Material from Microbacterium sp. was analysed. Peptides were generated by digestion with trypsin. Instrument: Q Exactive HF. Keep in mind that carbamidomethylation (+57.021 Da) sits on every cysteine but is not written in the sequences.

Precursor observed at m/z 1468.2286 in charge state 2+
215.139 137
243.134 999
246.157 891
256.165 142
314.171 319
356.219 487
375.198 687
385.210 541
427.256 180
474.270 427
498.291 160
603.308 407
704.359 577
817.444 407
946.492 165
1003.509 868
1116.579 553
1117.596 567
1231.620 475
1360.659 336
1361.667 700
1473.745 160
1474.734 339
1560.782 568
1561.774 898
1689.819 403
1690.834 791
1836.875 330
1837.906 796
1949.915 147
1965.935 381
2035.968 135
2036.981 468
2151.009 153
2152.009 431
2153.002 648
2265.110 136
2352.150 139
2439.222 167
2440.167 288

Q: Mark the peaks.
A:
246.157,y2
375.198,y3
474.270,y4
603.308,y5
704.359,y6
817.444,y7
946.492,y8
1003.509,y9
1116.579,y10
1231.620,y11
1360.659,y12
1473.745,y13
1560.782,y14
1689.819,y15
1836.875,y16
2035.968,y18
2151.009,y19
243.134,b2
356.219,b3
427.256,b4
498.291,b5
215.139,a2
256.165,internal LAA
314.171,internal ELA
385.210,internal ELAA
1561.774,y14 iso1
1690.834,y15 iso1

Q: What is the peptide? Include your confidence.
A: IELAASSLDAQFESLEDLGELTEVEAR
Assignment confidence: 99%

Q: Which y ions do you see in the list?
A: y2, y3, y4, y5, y6, y7, y8, y9, y10, y11, y12, y13, y14, y15, y16, y18 and y19.

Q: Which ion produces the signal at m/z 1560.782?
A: The ion at m/z 1560.782 is y14, corresponding to the last 14 residues (SLEDLGELTEVEAR), charge 1+.

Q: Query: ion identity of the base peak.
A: The peak at m/z 243.134 belongs to b2, i.e. the first 2 residues (IE), charge 1+.